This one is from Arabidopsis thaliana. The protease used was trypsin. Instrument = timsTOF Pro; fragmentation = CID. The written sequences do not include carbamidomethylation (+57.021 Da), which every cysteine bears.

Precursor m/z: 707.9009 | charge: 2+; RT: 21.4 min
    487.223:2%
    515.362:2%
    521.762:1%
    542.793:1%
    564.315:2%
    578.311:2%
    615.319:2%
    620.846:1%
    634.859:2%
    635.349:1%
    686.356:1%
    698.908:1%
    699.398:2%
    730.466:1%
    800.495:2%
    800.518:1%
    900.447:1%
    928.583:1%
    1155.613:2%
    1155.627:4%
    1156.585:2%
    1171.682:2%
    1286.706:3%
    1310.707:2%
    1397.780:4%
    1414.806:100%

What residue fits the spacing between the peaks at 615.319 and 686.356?
gap=71.037; residue=alanine (A); residue mass=71.037

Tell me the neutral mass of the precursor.
Taking the proton mass 1.00728 off the m/z and then multiplying by 2 gives 1413.787 Da.

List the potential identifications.
1. KDDQKAVDAALIK - secure

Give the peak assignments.
- p, 1414.806
- y12, 1286.706
- p-NH3(2+), 699.398
- y8, 800.495
- b11(2+), 578.311
- y11, 1171.682
- b11, 1155.613
- b5, 615.319
- b4, 487.223
- y5, 515.362
- b12(2+), 634.859
- p-H2O(2+), 698.908
- b6, 686.356
- y9, 928.583
- y12-NH3(2+), 635.349
- b8, 900.447
- b10(2+), 521.762